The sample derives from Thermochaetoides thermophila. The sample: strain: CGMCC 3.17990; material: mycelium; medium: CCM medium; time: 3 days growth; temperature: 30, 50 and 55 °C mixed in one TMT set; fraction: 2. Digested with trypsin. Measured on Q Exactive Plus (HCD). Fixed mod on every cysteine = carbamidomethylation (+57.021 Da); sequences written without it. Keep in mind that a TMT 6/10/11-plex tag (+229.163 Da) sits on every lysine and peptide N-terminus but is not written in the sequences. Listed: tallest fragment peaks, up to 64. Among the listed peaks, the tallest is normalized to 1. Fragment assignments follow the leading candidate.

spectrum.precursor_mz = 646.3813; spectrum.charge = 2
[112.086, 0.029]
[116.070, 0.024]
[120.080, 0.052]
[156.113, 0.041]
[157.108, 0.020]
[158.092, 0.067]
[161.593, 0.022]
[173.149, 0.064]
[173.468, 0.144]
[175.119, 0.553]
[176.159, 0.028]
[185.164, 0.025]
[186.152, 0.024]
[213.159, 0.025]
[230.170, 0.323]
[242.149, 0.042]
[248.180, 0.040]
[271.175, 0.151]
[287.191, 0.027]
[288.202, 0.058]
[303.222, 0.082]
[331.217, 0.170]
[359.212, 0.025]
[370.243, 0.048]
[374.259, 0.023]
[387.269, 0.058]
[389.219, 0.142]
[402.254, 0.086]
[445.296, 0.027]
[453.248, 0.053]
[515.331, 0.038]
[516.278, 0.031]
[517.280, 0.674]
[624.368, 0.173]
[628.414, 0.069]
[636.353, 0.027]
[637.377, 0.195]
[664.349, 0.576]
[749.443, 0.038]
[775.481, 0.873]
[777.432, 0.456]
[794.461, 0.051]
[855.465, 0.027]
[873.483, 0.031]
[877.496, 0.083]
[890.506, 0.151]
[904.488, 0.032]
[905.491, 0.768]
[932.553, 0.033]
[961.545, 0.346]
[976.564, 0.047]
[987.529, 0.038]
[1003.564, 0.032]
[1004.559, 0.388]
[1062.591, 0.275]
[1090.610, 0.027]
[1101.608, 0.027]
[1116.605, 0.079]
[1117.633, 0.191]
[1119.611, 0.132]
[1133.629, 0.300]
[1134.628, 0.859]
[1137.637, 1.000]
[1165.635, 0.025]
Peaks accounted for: 175.119: y1, 288.202: y2, 387.269: y3, 515.331: y4, 628.414: y5, 775.481: y6, 890.506: y7, 961.545: y8, 331.217: b1, 402.254: b2, 517.280: b3, 664.349: b4, 777.432: b5, 905.491: b6, 1004.559: b7, 1117.633: b8, 157.108: y1-H2O, 158.092: y1-NH3, 271.175: y2-NH3, 370.243: y3-NH3, 873.483: y7-NH3, 987.529: b7-NH3, 303.222: a1, 374.259: a2, 636.353: a4, 749.443: a5, 877.496: a6, 976.564: a7, 637.377: parent-H2O^2, 185.164: int. VL-CO, 213.159: int. VL, 242.149: int. LQ, 389.219: int. FLQ, 112.086: immonium R-NH3, 120.080: immonium F, 230.170: intact tag
Candidate: TADFLQVLR
Certainty: very high, 99%
Modified residues: only the fixed ones
Precursor mass error: -1.4 ppm
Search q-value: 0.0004
Source protein: Arp2/3 complex 34 kDa subunit (CTHT_0003440, G0RZM0)
Organism: Chaetomium thermophilum
Residues the ladder does not order: none